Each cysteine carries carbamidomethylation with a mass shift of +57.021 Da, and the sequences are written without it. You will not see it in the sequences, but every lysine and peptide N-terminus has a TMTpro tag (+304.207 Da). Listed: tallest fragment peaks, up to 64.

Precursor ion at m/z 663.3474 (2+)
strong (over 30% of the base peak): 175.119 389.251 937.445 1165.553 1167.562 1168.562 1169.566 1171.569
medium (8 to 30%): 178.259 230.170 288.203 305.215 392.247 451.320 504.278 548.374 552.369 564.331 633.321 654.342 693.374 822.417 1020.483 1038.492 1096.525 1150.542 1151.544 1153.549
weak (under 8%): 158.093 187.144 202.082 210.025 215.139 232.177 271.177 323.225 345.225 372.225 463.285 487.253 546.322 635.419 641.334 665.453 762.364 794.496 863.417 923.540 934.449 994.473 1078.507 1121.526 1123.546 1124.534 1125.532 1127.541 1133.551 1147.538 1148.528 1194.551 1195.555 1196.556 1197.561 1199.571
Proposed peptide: SATEEDTIR (almost certain)
Modifications: only the fixed ones
Elemental formula: C48[13C]7H93N13[15N]2O22
Matched intensity: 37%
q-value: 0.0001
Source protein: LYR motif-containing protein 2 (Lyrm2, Q8R033)
Taxon: Mus musculus
Fragment assignments: [(175.119, "y1"), (288.203, "y2"), (389.251, "y3"), (504.278, "y4"), (633.321, "y5"), (762.364, "y6"), (863.417, "y7"), (934.449, "y8"), (392.247, "b1"), (463.285, "b2"), (564.331, "b3"), (693.374, "b4"), (822.417, "b5"), (937.445, "b6"), (1038.492, "b7"), (158.093, "y1-17"), (271.177, "y2-17"), (372.225, "y3-17"), (487.253, "y4-17"), (546.322, "b3-18"), (1020.483, "b7-18"), (654.342, "precursor-18^2"), (305.215, "whole tag")]

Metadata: Source organism: Mus musculus. Sample details: material: heart. Protease for the digest: trypsin. Run on Orbitrap Fusion Lumos, fragmented with HCD.